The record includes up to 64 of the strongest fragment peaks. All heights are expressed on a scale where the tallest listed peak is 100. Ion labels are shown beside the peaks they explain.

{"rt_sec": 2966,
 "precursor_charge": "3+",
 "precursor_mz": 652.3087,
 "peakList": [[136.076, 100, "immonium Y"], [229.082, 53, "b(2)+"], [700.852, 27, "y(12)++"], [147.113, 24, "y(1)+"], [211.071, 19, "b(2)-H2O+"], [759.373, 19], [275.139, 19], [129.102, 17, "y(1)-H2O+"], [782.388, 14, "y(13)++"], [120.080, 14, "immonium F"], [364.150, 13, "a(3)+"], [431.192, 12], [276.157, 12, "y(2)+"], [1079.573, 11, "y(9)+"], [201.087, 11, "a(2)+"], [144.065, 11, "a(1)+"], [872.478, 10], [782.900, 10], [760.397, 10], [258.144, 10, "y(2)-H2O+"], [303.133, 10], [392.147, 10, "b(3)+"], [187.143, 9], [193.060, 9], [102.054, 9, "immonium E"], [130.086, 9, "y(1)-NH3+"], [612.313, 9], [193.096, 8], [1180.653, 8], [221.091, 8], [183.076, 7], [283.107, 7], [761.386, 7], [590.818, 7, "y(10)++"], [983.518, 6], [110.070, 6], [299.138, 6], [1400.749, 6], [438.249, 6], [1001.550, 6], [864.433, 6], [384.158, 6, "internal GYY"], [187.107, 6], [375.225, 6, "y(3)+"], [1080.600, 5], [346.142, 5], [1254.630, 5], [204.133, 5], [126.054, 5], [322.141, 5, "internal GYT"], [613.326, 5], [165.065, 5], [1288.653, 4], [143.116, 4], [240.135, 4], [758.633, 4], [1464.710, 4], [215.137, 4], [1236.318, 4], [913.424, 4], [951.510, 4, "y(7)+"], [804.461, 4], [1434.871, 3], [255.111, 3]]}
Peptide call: (+42.01)-EGYYGYTGAFRC(+57.02)LVEK (confidence 0.99)
Mods: acetylation on the N-terminus and carbamidomethylation on C12
Calculated mass: 1953.8931 Da
Error: +5.7 ppm
Intensity explained: 57%
Bonds covered: 9 of 15
Taxon: Homo sapiens
Residues whose order the peaks leave open: E1-G2, G5-Y6, G8-A9, F10-L13

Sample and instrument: The sample was obtained from Homo sapiens. The digesting enzyme was trypsin. Fragmentation = HCD.